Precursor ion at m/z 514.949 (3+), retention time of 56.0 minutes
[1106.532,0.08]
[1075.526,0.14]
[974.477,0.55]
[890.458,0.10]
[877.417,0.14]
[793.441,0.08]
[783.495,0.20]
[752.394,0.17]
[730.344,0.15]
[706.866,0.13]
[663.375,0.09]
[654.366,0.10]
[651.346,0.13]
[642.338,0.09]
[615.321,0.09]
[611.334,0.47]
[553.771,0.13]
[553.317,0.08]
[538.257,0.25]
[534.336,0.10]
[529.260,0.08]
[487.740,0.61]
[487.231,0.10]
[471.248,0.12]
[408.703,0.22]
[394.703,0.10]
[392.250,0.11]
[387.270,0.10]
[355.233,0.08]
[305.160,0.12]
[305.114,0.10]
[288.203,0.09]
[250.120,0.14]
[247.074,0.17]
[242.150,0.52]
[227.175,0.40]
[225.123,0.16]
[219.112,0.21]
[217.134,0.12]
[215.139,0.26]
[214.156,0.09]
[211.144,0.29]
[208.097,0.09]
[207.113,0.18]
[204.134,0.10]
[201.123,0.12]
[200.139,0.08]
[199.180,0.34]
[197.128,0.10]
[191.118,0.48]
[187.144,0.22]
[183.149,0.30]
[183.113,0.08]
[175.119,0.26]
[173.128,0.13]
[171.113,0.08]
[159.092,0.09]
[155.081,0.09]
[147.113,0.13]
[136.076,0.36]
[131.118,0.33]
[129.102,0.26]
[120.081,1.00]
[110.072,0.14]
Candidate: LQLLTPFDKWD[Dehydrated]GK (highly likely)
Mods: dehydration on D11
Elemental formula: C74H111N17O19
Theoretical neutral mass: 1541.8242 Da
Backbone bonds with an ion: 10 of 12
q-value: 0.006
Protein: Aconitate hydratase, mitochondrial (PSYICH_LOCUS15597, A0A9P0GMS2)
Organism: Psylliodes chrysocephalus
Neutral mass: 1541.825 Da
Order taken from the database: L1-Q2, W10-D11
Peaks accounted for:
y1: 147.113
y2: 204.134
y4: 487.231
y5: 615.321
y6: 730.344
y7: 877.417
y8: 974.477
y8 2+: 487.740
y9: 1075.526
y9 2+: 538.257
y11 2+: 651.346
b2: 242.150
b3: 355.233
y1-H2O: 129.102
y9-H2O 2+: 529.260
y11-H2O 2+: 642.338
y12-NH3 2+: 706.866
b2-NH3: 225.123
a2: 214.156
imm. F: 120.081
imm. W: 159.092

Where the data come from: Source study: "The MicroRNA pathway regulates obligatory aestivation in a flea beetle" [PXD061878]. This one is from Psylliodes chrysocephalus. Sample details: material: whole body, adult females (pool of 4). Digestion protease: trypsin. Spectra were recorded on Q Exactive using HCD fragmentation.